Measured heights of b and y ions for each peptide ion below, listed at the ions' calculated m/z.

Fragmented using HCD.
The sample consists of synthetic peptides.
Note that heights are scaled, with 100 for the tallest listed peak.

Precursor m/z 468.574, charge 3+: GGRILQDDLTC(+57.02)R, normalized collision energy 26
[175.12, 6] (y1)
[218.60, 2] (y3++)
[249.16, 6] (b5++)
[271.15, 6] (b3)
[275.14, 6] (y4++)
[313.19, 10] (b6++)
[335.15, 17] (y2)
[370.71, 6] (b7++)
[384.24, 12] (b4)
[428.22, 10] (b8++)
[436.20, 100] (y3)
[497.32, 31] (b5)
[549.28, 46] (y4)
[625.38, 12] (b6)
[664.31, 31] (y5)
[740.40, 12] (b7)
[779.34, 46] (y6)
[855.43, 33] (b8)
[907.39, 2] (y7)

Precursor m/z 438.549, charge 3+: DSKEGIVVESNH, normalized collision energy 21
[156.08, 12] (y1)
[203.07, 1] (b2)
[243.60, 1] (y4++)
[270.12, 4] (y2)
[293.14, 41] (y5++)
[315.66, 4] (b6++)
[331.16, 1] (b3)
[342.67, 16] (y6++)
[357.15, 31] (y3)
[365.19, 10] (b7++)
[414.73, 5] (b8++)
[460.20, 2] (b4)
[479.25, 1] (b9++)
[486.19, 89] (y4)
[517.23, 9] (b5)
[556.29, 4] (y10++)
[585.26, 100] (y5)
[599.81, 1] (y11++)
[630.31, 88] (b6)
[684.33, 13] (y6)
[729.38, 60] (b7)
[828.45, 4] (b8)

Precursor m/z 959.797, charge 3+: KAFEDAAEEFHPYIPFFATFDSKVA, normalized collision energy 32
[189.12, 14] (y2)
[200.14, 32] (b2)
[317.22, 36] (y3)
[347.21, 18] (b3)
[404.25, 32] (y4)
[476.25, 18] (b4)
[519.28, 14] (y5)
[591.28, 27] (b5)
[638.29, 82] (b11++)
[662.31, 14] (b6)
[666.35, 9] (y6)
[686.81, 23] (b12++)
[733.35, 14] (b7)
[767.39, 9] (y7)
[768.34, 77] (b13++)
[824.89, 100] (b14++)
[838.43, 9] (y8)
[862.39, 14] (b8)
[873.41, 5] (b15++)
[946.95, 41] (b16++)
[985.50, 5] (y9)
[991.44, 32] (b9)
[1020.48, 23] (b17++)
[1056.00, 18] (b18++)
[1106.52, 9] (b19++)
[1138.51, 55] (b10)
[1229.62, 41] (y11)
[1237.57, 9] (b21++)
[1275.56, 45] (b11)
[1281.09, 9] (b22++)

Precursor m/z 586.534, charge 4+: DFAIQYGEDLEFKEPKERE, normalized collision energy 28
[148.06, 39] (y1)
[263.10, 69] (b2)
[304.16, 4] (y2)
[329.68, 17] (y5++)
[334.14, 54] (b3)
[447.22, 9] (b4)
[458.25, 4] (y7++)
[531.78, 11] (y8++)
[535.93, 13] (y13+++)
[590.28, 44] (y14+++)
[596.30, 11] (y9++)
[632.97, 57] (y15+++)
[652.85, 15] (y10++)
[658.35, 15] (y5)
[670.67, 50] (y16+++)
[694.34, 80] (y17+++)
[710.36, 24] (y11++)
[774.88, 13] (y12++)
[787.39, 6] (y6)
[803.39, 61] (y13++)
[884.92, 100] (y14++)
[948.95, 37] (y15++)

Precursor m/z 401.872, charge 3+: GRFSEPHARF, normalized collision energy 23
[265.65, 7] (y4++)
[289.14, 1] (b5++)
[314.17, 100] (y5++)
[337.67, 2] (b6++)
[393.22, 21] (y3)
[406.20, 6] (b7++)
[448.23, 4] (b4)
[495.74, 3] (y8++)
[530.28, 13] (y4)
[577.27, 62] (b5)
[627.34, 6] (y5)
[674.33, 3] (b6)

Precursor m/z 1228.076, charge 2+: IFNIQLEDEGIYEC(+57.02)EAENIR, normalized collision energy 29
[175.12, 21] (y1)
[261.16, 24] (b2)
[288.20, 11] (y2)
[375.20, 100] (b3)
[402.25, 25] (y3)
[488.29, 27] (b4)
[531.29, 16] (y4)
[602.33, 20] (y5)
[616.35, 24] (b5)
[729.43, 12] (b6)
[731.37, 16] (y6)
[858.47, 8] (b7)
[891.40, 35] (y7)
[1020.44, 35] (y8)
[1159.56, 9] (b10)
[1183.50, 72] (y9)
[1296.59, 11] (y10)
[1353.61, 41] (y11)
[1482.65, 18] (y12)
[1597.68, 22] (y13)
[1726.72, 19] (y14)
[1839.81, 5] (y15)
[1967.87, 3] (y16)

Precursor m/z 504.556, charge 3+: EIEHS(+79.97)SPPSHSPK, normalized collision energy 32
[147.11, 15] (y1)
[234.63, 9] (y4++)
[243.13, 6] (b2)
[244.17, 31] (y2)
[326.67, 12] (y6++)
[331.20, 25] (y3)
[375.20, 39] (y7++)
[418.72, 5] (y8++)
[468.26, 16] (y4)
[509.24, 4] (b4)
[555.29, 35] (y5)
[570.75, 12] (y10++)
[652.34, 100] (y6)
[683.28, 4] (b12++)
[749.39, 20] (y7)
[763.27, 4] (b6)
[836.43, 9] (y8)